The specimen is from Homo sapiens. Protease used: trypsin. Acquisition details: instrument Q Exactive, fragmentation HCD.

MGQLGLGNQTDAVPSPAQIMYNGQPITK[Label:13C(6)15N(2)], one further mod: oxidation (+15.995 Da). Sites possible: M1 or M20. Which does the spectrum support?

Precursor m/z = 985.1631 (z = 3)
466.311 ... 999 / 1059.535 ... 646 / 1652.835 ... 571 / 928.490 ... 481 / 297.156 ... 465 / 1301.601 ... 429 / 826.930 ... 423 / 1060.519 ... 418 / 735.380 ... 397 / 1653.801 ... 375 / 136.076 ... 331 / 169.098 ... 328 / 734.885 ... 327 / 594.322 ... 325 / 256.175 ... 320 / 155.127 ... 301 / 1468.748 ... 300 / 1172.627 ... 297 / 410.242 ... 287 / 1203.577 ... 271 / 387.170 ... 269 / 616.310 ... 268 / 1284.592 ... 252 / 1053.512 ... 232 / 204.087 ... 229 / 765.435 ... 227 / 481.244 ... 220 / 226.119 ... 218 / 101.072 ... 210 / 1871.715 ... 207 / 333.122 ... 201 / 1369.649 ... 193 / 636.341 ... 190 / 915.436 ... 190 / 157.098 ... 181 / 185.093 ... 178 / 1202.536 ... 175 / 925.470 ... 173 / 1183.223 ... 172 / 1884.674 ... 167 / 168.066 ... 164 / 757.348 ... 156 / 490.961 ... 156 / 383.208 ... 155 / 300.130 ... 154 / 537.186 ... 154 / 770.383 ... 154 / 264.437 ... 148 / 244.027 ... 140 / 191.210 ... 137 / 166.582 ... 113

M[Oxidation]GQLGLGNQTDAVPSPAQIMYNGQPITK[Label:13C(6)15N(2)], with M1 as the site. Judged by y9 at 1059.535, b13 at 1301.601 and y15 at 1652.835, the fit is to M1 and not to M20.

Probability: 0.99
Interpreted peaks:
  101.072 imm. Q
  136.076 imm. Y
  155.127 y1
  157.098 int(PS-CO)
  169.098 int(PA)
  185.093 int(PS)
  226.119 int(QP)
  256.175 y2
  297.156 int(PAQ)
  300.130 int(GNQ)
  333.122 b3
  410.242 int(PAQI)
  466.311 y4
  594.322 int(PSPAQI)
  616.310 b6
  734.885 y13²⁺
  735.380 y13²⁺ 13C
  765.435 y7
  826.930 y15²⁺
  915.436 b9
  928.490 y8
  1059.535 y9
  1172.627 y10
  1202.536 b12
  1284.592 b13-NH3
  1301.601 b13
  1468.748 y13
  1652.835 y15
  1653.801 b17